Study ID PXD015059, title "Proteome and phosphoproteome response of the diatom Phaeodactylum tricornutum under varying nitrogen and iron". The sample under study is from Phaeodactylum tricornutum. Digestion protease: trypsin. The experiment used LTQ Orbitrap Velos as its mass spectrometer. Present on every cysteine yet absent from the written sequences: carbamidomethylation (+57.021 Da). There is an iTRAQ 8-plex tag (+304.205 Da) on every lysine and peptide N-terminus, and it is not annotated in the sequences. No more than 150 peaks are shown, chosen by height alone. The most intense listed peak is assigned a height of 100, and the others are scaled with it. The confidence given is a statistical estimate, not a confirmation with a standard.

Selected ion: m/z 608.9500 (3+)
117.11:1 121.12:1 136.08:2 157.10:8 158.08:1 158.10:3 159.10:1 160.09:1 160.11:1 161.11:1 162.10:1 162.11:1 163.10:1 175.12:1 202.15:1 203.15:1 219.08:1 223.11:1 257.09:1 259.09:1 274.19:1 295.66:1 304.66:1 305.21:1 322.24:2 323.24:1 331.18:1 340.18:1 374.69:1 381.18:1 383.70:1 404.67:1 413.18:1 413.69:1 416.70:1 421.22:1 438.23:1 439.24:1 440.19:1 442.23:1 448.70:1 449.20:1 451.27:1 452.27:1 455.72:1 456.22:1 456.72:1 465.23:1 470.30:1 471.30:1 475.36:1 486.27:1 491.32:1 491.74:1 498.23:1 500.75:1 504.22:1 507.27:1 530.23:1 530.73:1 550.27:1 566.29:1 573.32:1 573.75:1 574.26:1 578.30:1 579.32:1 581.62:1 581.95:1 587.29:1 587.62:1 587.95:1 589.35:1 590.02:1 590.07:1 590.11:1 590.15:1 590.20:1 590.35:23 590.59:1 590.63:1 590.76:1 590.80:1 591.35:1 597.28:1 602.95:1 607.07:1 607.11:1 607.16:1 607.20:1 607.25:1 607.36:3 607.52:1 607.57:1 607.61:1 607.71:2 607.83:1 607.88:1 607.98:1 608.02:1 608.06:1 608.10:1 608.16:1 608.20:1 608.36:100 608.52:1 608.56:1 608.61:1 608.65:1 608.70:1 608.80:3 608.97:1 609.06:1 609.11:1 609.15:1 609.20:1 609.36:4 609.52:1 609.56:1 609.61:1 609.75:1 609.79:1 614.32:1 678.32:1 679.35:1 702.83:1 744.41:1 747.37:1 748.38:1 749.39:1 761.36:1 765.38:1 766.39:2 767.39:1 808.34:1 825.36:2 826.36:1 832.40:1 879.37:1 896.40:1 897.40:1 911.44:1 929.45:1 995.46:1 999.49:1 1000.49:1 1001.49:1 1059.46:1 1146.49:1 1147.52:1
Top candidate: SDTASYAM[+15.9949]QEM[+15.9949]VR (prob. 99%)
Theoretical neutral mass: 1823.8337 Da
Precursor mass error: -3.0 ppm
Bonds covered: 10 of 12
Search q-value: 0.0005
Protein: AAA+ ATPase domain-containing protein (PTTT1_LOCUS54, A0A8J9WY71)
Protein positions: 148-160
Neutral mass: 1823.828 Da
Fragment matches:
175.12: y1
274.19: y2
421.22: y3
550.27: y4
678.32: y5
825.36: y6
413.18: y6++
896.40: y7
448.70: y7++
1059.46: y8
530.23: y8++
1146.49: y9
573.75: y9++
507.27: b2
679.35: b4
766.39: b5
929.45: b6
1000.49: b7
1147.52: b8
614.32: y5-CH4SO
761.36: y6-CH4SO
808.34: y6-NH3
381.18: y6-CH4SO++
404.67: y6-NH3++
832.40: y7-CH4SO
879.37: y7-NH3
416.70: y7-CH4SO++
440.19: y7-NH3++
995.46: y8-CH4SO
498.23: y8-CH4SO++
748.38: b5-H2O
911.44: b6-H2O
587.62: p-CH4SO+++
602.95: p-H2O+++
136.08: imm(Y)
305.21: whole tag
117.11: reporter
121.12: reporter
413.69: y6++ isotope
449.20: y7++ isotope
530.73: y8++ isotope
574.26: y9++ isotope
587.95: p-CH4SO+++ isotope
749.39: b5-H2O isotope
767.39: b5 isotope
826.36: y6 isotope
897.40: y7 isotope
1001.49: b7 isotope